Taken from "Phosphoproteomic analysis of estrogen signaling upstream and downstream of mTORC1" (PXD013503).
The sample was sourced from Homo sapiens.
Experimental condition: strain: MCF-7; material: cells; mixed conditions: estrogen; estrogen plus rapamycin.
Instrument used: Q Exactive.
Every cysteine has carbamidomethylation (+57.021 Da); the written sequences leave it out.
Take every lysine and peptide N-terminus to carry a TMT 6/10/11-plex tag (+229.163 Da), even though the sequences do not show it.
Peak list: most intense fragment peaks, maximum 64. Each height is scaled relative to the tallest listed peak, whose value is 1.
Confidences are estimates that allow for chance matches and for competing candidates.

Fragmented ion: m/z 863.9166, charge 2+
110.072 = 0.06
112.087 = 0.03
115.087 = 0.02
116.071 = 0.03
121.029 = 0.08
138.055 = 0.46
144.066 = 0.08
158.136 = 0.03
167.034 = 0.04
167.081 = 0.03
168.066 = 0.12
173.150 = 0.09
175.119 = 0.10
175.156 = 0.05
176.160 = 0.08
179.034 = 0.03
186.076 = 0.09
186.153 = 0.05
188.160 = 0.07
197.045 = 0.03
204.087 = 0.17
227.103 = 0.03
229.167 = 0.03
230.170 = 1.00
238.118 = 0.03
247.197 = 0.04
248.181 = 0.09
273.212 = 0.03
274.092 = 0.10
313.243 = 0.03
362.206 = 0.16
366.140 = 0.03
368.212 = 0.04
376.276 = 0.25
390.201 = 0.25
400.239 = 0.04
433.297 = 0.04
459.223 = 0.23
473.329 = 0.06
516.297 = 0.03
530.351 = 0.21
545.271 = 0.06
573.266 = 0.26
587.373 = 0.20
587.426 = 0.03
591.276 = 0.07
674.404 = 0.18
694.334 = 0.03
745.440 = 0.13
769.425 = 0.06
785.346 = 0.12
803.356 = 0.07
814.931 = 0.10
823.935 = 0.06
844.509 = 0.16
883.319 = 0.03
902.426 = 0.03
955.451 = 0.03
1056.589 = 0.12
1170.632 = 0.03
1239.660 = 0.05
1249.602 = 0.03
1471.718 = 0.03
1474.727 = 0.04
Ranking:
1) CS[+79.9663]NPDVASGPGK: confident, 99%
Calculated monoisotopic mass: 1725.8163 Da; Bonds covered: 10 of 11; Observed mass: 1725.819 Da; Order not shown by the fragments: P4-D5
Fragment assignments: y1 at 376.276, y2 at 433.297, y3 at 530.351, y4 at 587.373, y5 at 674.404, y6 at 745.440, y7 at 844.509, y9 at 1056.589, y10 at 1170.632, b1 at 390.201, b5 at 883.319, y11-H3PO4 at 1239.660, b2-H3PO4 at 459.223, b3-H3PO4 at 573.266, b5-H3PO4 at 785.346, b7-H3PO4 at 955.451, a1 at 362.206, precursor-H3PO4^2 at 814.931, whole tag at 230.170